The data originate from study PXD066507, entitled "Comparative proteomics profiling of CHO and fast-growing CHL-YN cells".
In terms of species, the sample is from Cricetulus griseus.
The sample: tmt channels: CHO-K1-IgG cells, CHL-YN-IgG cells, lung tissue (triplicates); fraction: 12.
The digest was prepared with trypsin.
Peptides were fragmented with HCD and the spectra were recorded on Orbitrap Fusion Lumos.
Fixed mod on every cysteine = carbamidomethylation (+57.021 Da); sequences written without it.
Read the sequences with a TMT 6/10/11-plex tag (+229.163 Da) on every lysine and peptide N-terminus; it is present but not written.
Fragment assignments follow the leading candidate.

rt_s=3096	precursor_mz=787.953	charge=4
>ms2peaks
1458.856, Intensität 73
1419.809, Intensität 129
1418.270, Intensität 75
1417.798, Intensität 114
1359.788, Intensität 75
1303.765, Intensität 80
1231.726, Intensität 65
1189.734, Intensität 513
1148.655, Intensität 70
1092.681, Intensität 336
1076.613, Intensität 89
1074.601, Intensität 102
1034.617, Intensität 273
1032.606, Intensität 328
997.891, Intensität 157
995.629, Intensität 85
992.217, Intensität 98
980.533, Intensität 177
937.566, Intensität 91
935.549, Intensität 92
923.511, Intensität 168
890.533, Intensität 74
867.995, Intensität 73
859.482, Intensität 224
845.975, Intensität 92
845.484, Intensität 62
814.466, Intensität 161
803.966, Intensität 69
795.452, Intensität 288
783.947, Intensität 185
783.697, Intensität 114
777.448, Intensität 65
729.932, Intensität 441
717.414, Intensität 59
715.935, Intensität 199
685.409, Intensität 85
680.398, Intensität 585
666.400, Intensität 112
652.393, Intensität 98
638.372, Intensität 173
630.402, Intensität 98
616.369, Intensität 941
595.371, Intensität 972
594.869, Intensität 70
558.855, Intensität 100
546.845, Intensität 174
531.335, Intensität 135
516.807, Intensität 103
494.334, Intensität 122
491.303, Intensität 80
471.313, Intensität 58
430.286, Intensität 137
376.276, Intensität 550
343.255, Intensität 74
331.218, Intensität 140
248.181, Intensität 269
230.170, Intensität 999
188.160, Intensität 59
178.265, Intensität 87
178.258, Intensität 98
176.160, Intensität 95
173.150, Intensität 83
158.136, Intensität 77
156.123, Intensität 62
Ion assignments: 376.276: y1 +K; 491.303: y2 +D; 638.372: y3 +F; 995.629: y4 +K; 1092.681: y5 +P; 546.845: y5++; 1189.734: y6 +P; 595.371: y6++; 652.393: y7++ +N; 845.975: y10++ +MQQ; 331.218: b1 +T; 430.286: b2 +V; 531.335: b3 +T; 630.402: b4 +V; 494.334: b5++ +K; 558.855: b6++ +E; 1231.726: b7 +D; 616.369: b7++; 1359.788: b8 +Q; 680.398: b8++; 1458.856: b9 +V; 729.932: b9++; 795.452: b10++ +M; 859.482: b11++ +Q; 923.511: b12++ +Q; 980.533: b13++ +N; 783.697: parent-NH3++++; 717.414: int PKFD; 814.466: int PPKFD; 230.170: cleaved tag; 783.947: parent-NH3++++ iso1
Top hit: TVTVKEDQVMQQNPPKFDK (prob. 99%)
Molecular formula: C129[13C]16H238N30[15N]4O40S; Intensity explained: 70%; Bond coverage: 18 of 18; Stretches of unproven order: none